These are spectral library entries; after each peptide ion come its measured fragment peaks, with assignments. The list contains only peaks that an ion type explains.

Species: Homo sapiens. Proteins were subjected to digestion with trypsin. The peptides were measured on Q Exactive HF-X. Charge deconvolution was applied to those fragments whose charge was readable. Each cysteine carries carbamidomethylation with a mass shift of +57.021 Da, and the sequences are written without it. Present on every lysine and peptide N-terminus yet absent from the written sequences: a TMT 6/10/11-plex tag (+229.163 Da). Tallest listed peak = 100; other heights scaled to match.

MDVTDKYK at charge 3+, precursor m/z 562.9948
136.076 (4) (Y immonium)
230.170 (100) (intact tag)
333.216 (4) (a1)
361.211 (5) (b1)
376.276 (88) (y1)
476.238 (20) (b2)
539.339 (7) (y2)
575.304 (4) (b3)
791.382 (13) (b5)
896.597 (24) (y3)
1211.741 (13) (y6)
1326.768 (5) (y7)
Probability: 0.99

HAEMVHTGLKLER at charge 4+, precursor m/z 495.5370
102.055 (7) (E immonium)
104.053 (7) (M immonium)
110.071 (100) (H immonium)
158.093 (5) (y1-NH3)
175.119 (40) (y1)
230.170 (44) (intact tag)
239.114 (4) (internal HT)
349.678 (5) (b4++)
367.229 (14) (b1)
438.267 (10) (b2)
567.309 (57) (b3)
698.350 (28) (b4)
769.425 (4) (a5)
797.419 (15) (b5)
944.611 (13) (y6)
1045.657 (45) (y7)
1164.704 (17) (y8-H2O)
1182.717 (23) (y8)
1979.129 (13) (parent)
Probability: 0.99